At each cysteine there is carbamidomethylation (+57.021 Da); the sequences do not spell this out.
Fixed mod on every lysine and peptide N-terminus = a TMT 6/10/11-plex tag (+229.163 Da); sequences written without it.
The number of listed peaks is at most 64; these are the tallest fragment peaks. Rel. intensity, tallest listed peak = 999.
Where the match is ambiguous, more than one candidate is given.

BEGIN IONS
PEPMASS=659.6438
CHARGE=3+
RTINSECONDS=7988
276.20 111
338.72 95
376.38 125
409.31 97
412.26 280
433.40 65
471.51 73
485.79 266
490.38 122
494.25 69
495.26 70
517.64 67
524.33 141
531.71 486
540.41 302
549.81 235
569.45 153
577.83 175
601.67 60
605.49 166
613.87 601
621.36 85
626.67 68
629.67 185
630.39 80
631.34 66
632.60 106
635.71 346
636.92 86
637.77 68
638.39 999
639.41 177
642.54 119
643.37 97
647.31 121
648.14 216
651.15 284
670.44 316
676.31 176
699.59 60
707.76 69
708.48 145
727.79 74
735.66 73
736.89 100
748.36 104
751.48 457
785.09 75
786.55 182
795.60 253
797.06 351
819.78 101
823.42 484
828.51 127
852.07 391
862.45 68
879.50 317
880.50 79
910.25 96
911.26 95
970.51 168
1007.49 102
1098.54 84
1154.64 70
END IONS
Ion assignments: 409.31 -> y3 | 524.33 -> y4 | 638.39 -> y5 | 751.48 -> y6 | 376.38 -> y6 2+ | 879.50 -> y7 | 1007.49 -> y8 | 1154.64 -> y9 | 577.83 -> y9 2+ | 676.31 -> b4 | 823.42 -> b5 | 970.51 -> b6 | 1098.54 -> b7 | 549.81 -> b7 2+ | 613.87 -> b8 2+ | 670.44 -> b9 2+ | 785.09 -> b11 2+ | 828.51 -> b12 2+ | 621.36 -> y5-NH3 | 862.45 -> y7-NH3 | 642.54 -> y10-H2O 2+ | 639.41 -> y5 iso1 | 880.50 -> y7 iso1
First choice: SCQAM[Oxidation]FQQINDSFR
Confidence: 99%
Molecular formula: C80[13C]4H130N23[15N]O27S2
Theoretical neutral mass: 1975.9083 Da
Backbone bonds with an ion: 9 of 13
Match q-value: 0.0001
Source protein: Enhancer of mRNA-decapping protein 4 (EDC4, Q6P2E9)
Residues: 1129-1142
Residues the ladder does not order: S1-A4, F13-R14

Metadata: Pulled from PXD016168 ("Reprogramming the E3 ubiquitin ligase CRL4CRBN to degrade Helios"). Organism: Homo sapiens. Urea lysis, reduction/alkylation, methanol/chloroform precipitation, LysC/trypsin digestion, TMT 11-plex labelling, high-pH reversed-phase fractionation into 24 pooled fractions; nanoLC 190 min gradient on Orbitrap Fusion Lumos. Sample details: run type: fraction series; strain: Jurkat; material: cells; health: T-cell acute lymphoblastic leukemia cell line; time: 4 hours; tmt channels: vehicle (DMSO) x3, ALV1 1 µM, ALV2 1 µM; fraction: 19. For digestion, trypsin was used. The instrument in this experiment was Orbitrap Fusion Lumos; ions were fragmented by CID. Fragments were measured at unit resolution, so match them within 0.5 m/z.